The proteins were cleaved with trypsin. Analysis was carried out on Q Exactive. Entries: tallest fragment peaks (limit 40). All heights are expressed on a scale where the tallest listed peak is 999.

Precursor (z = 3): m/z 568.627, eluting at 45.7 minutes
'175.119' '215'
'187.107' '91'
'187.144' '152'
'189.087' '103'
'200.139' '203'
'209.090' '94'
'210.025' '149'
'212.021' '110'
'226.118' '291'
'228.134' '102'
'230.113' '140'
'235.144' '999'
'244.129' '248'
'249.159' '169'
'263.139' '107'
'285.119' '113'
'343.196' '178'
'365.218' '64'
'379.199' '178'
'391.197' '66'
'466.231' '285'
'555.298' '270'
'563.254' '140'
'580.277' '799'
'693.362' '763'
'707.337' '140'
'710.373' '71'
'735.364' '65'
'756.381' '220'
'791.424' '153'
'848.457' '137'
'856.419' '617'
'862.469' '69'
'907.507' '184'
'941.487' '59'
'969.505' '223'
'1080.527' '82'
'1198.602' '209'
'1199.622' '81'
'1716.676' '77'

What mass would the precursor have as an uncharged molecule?
1702.859 Da = 3 × (m/z − 1.00728).

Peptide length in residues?
14 residues.

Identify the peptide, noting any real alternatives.
YVDKTQLYINSTMK
Match confidence: 0.99

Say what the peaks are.
a2 (235.14) | y5 (580.28) | y6 (693.36) | y7 (856.42) | y4 (466.23) | int. DK (244.13) | y8 (969.51) | y10 (1198.60) | int. IN-CO (200.14) | y3 (379.20) | int. VDK (343.20) | int. TQ (230.11) | y5-NH3 (563.25) | b7 (848.46) | b2 (263.14) | int. ST (189.09) | int. IN (228.13) | y9-NH3 (1080.53) | int. YIN (391.20) | b6 (735.36)

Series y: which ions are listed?
y3, y4, y5, y6, y7, y8 and y10.

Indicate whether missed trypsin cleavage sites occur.
Yes; the enzyme missed 1, after K4.